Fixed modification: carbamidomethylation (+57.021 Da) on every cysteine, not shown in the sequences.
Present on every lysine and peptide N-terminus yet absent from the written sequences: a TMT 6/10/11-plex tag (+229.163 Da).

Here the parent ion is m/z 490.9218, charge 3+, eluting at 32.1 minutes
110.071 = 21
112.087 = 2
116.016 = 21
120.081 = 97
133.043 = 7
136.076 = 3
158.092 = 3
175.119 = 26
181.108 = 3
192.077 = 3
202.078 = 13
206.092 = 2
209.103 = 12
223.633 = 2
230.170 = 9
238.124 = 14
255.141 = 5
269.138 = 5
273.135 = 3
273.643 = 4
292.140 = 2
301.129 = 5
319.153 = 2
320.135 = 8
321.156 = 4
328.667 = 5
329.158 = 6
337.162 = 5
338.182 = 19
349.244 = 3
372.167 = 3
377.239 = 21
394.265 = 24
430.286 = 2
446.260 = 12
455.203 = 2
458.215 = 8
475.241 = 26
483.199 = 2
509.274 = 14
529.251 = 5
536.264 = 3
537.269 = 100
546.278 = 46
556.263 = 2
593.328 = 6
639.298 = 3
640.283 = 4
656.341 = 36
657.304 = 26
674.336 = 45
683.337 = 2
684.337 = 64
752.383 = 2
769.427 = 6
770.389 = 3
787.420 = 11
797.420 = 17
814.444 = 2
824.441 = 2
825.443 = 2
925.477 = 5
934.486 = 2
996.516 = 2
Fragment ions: 175.119 [y1 +R]; 338.182 [y2 +Y]; 475.241 [y3 +H]; 238.124 [y3(2+)]; 546.278 [y4 +A]; 273.643 [y4(2+)]; 674.336 [y5 +Q]; 787.420 [y6 +L]; 934.486 [y7 +F]; 377.239 [b1 +F]; 537.269 [b2 +C]; 684.337 [b3 +F]; 797.420 [b4 +L]; 925.477 [b5 +Q]; 996.516 [b6 +A]; 158.092 [y1-NH3]; 321.156 [y2-NH3]; 458.215 [y3-NH3]; 529.251 [y4-NH3]; 657.304 [y5-NH3]; 329.158 [y5-NH3(2+)]; 770.389 [y6-NH3]; 349.244 [a1]; 509.274 [a2]; 656.341 [a3]; 769.427 [a4]; 181.108 [int(AH-CO)]; 209.103 [int(AH)]; 273.135 [int(HY-CO)]; 301.129 [int(HY)]; 337.162 [int(QAH)]; 372.167 [int(AHY)]; 110.071 [imm. H]; 112.087 [imm. R-NH3]; 120.081 [imm. F]; 133.043 [imm. C(cam)]; 136.076 [imm. Y]; 230.170 [whole tag]
Possible peptides:
  FCFLQAHYR: 99%
Mods: only the fixed ones
Elemental formula: C66[13C]4H100N17[15N]O15S
Monoisotopic mass: 1469.7441 Da
Mass error: -0.3 ppm
Explained intensity: 83%
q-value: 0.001
Measured neutral mass: 1469.744 Da
Stretches of unproven order: none

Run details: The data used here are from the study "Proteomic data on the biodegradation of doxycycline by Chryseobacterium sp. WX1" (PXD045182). Sample species: Chryseobacterium sp. P567. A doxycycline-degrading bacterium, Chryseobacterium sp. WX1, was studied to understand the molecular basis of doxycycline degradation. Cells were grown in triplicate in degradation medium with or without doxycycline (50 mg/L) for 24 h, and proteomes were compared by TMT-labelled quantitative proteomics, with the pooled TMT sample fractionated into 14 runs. Conditions of this sample: strain: WX1; material: cells; time: 24 h; medium: doxycycline degradation medium. Digestion: trypsin. The measurements used Orbitrap Exploris 480 as the mass spectrometer and HCD for fragmentation.